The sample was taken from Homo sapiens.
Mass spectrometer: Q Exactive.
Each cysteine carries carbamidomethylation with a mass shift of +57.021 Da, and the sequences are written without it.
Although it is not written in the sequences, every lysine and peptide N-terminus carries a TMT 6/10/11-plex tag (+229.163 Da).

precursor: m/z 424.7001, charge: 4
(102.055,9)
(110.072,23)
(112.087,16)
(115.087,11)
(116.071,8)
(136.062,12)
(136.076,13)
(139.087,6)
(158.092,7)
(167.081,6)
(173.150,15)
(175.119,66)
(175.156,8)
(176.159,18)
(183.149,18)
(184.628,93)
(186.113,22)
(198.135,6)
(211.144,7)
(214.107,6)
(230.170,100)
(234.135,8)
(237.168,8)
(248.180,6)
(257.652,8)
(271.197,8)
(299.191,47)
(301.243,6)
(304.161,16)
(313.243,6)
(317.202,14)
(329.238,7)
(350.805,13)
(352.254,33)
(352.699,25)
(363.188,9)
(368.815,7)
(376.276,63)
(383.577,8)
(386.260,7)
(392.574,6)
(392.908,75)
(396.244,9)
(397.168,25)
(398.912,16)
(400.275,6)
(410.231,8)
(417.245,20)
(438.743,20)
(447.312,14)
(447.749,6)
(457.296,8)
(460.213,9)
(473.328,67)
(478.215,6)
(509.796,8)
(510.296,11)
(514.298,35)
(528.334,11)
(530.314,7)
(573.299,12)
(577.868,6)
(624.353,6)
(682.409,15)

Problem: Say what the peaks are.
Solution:
- 230.170: cleaved tag
- 175.119: y1
- 514.298: y4
- 397.168: b1
- 110.072: imm. H
- 417.245: y3
- 438.743: y7-H3PO4++
- 304.161: y2
- 112.087: imm. R-NH3
- 102.055: imm. E
- 396.244: b2-H3PO4
- 257.652: y4++
- 158.092: y1-NH3
- 624.353: b4-H3PO4

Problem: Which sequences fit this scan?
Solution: S[Phospho]PLDHRS[Phospho]PLER (99%)

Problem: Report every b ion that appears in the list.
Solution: b1.

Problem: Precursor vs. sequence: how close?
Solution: Calculation gives m/z 424.7009, hence an error of -1.9 ppm.

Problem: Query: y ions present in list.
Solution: y1, y2, y3 and y4.

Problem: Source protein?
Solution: Chromodomain-helicase-DNA-binding protein 2 (CHD2, O14647), residues 1801 to 1811.